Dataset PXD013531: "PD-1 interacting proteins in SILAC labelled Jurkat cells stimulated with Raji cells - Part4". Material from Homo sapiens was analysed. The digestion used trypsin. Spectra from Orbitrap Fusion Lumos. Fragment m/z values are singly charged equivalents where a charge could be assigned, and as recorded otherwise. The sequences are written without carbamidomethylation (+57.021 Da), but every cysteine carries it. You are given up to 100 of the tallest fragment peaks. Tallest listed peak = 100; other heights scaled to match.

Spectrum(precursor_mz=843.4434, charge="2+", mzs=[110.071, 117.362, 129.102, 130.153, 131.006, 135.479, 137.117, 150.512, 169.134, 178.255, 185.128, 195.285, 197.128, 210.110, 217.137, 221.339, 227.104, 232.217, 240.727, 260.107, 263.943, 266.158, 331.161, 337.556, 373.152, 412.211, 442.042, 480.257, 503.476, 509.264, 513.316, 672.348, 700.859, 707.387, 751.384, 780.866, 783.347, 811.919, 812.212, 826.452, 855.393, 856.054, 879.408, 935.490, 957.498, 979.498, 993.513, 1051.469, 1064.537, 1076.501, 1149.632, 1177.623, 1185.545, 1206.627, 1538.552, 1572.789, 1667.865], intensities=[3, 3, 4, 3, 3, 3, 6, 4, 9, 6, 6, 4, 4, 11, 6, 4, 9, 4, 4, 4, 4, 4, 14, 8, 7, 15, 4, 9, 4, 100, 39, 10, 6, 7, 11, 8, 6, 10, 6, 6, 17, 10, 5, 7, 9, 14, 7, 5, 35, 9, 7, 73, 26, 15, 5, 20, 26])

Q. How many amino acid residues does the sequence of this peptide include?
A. A total of 15 residues.

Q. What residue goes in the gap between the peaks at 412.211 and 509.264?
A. The gap equals 97.053 and corresponds to proline (P), which has a residue mass of 97.053.

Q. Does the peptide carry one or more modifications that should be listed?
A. Modified: yes (a heavy SILAC label on K15).

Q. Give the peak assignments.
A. 110.071 immonium H; 137.117 y(1)-H2O; 185.128 b(2); 412.211 y(3); 480.257 b(5); 509.264 y(4); 672.348 y(11)^2; 700.859 y(12)^2; 707.387 b(7); 751.384 y(6); 935.490 b(9); 979.498 y(8); 1064.537 b(10); 1149.632 a(11); 1177.623 b(11); 1206.627 y(10); 1572.789 y(14)

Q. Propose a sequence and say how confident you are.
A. IATGHNIIDELPPCK[+8.0142] (secure)

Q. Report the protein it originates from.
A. Synaptophysin-like protein 1 (SYPL1, Q16563), residues 180 to 194.

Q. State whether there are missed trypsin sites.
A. None present.